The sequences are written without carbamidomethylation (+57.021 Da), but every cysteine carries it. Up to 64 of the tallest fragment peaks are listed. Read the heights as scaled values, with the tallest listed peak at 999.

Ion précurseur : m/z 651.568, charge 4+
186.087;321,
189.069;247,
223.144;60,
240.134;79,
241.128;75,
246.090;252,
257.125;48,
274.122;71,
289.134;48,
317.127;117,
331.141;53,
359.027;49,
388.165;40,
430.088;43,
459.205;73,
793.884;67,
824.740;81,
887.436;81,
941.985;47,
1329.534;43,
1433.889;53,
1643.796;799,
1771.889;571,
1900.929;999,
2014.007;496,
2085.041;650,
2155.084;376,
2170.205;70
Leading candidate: MGGAMAAIEKGFFQEEIRNNAYR, probability 90%
Calculated monoisotopic mass: 2602.2421 Da
Intensity explained: 81%
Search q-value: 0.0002
Source protein: Methylmalonyl-CoA mutase, large subunit (mut, A0A060HUM7)
Residues: 407-429
Protein's organism: Nitrososphaera viennensis
Stretches of unproven order: M5-A6, F12-R23
Peaks accounted for:
- y15, 1900.929
- y13, 1643.796
- y17, 2085.041
- y14, 1771.889
- y16, 2014.007
- NA internal, 186.087
- b3, 246.090
- b2, 189.069
- b4, 317.127
- y22+++, 824.740
- AMA internal, 274.122
- y12++, 793.884
- GAMA internal, 331.141
- a4, 289.134

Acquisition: Biological source: Nitrososphaera viennensis EN76. Biomass filtered, bead-beating lysis, TRIzol protein extraction, methanol/acetone wash, in-solution Lys-C/trypsin digestion, desalting; 0.5 µg peptides on EASY-Spray C18, label-free DDA HCD on Q Exactive Plus. Recorded for this sample: strain: EN76; material: cells; treatment: copper limitation (TETA chelator); time: 13 days; extract: TRIzol protein extract. The sample was digested using trypsin. The spectra were recorded on Q Exactive Plus. Multiply charged fragments may be listed at their singly charged m/z, since the data were charge-deconvoluted.